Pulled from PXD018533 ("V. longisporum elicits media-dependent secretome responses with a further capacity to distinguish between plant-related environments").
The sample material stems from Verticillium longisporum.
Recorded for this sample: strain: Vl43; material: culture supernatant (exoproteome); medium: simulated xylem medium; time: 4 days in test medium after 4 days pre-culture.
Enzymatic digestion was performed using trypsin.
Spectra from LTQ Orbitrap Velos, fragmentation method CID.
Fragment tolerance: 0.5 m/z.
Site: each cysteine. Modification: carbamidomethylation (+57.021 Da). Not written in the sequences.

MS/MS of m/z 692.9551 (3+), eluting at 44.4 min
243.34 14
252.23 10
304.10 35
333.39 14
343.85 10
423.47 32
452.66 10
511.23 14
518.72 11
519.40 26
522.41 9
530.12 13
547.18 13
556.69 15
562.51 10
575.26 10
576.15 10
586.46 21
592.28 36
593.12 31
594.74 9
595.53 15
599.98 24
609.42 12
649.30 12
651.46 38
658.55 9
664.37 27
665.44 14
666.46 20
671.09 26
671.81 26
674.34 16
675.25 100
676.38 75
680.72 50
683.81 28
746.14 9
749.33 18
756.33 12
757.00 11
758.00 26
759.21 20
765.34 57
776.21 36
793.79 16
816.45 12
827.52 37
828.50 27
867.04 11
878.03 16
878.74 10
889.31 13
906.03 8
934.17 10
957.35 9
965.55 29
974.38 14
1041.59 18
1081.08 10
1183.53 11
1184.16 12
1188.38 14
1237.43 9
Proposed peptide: CNNGVCAIM[+15.9949]YEYYFEK (99%)
PTMs: oxidation on M9
Molecular formula: C91H129N21O29S3
Calculated monoisotopic mass: 2075.8427 Da
Bonds covered: 7 of 15
Peak labels:
  423.47 y3
  586.46 y4
  749.33 y5
  1041.59 y7
  594.74 y8^2+
  651.46 y9^2+
  816.45 y12^2+
  776.21 b7
  889.31 b8
  518.72 b9^2+